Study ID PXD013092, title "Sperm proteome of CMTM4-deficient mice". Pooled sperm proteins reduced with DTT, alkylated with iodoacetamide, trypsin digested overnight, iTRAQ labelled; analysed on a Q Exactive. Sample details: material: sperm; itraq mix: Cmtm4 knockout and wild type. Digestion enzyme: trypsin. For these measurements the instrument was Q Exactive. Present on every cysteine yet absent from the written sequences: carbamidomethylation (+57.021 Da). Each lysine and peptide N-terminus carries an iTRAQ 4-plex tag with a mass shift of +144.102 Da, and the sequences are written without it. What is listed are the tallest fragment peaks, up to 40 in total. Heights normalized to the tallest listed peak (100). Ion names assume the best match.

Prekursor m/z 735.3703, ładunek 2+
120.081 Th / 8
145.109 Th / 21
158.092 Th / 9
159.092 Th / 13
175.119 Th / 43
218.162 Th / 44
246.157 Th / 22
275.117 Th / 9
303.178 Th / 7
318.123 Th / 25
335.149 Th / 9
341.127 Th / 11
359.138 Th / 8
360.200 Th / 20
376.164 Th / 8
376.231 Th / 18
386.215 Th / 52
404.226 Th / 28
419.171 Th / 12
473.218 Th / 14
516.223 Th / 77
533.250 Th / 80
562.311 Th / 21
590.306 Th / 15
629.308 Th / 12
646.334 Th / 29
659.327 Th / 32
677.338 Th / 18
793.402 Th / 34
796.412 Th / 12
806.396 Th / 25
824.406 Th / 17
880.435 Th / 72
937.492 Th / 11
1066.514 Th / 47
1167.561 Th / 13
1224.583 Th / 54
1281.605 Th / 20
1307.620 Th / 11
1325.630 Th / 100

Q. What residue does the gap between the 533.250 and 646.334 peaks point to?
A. A residue mass of 113.084, that of leucine or isoleucine (L/I), matches the observed gap of 113.084.

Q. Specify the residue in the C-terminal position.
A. The residue is arginine (R).

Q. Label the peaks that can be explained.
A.
* 175.119 = y_1 +R
* 335.149 = y_2 +C
* 533.250 = y_4 +PT
* 646.334 = y_5 +L
* 793.402 = y_6 +F
* 880.435 = y_7 +S
* 1066.514 = y_8 +W
* 1167.561 = y_9 +T
* 1224.583 = y_10 +G
* 246.157 = b_1 +T
* 303.178 = b_2 +G
* 404.226 = b_3 +T
* 590.306 = b_4 +W
* 677.338 = b_5 +S
* 824.406 = b_6 +F
* 937.492 = b_7 +L
* 158.092 = y_1-NH3
* 318.123 = y_2-NH3
* 419.171 = y_3-NH3
* 516.223 = y_4-NH3
* 629.308 = y_5-NH3
* 386.215 = b_3-H2O
* 659.327 = b_5-H2O
* 806.396 = b_6-H2O
* 218.162 = a_1
* 376.231 = a_3
* 562.311 = a_4
* 796.412 = a_6
* 341.127 = int. PTC-H2O
* 359.138 = int. PTC
* 120.081 = Imm-F
* 159.092 = Imm-W
* 145.109 = intact tag

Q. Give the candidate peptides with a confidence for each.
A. TGTWSFLPTCR
Confidence in the match: 99%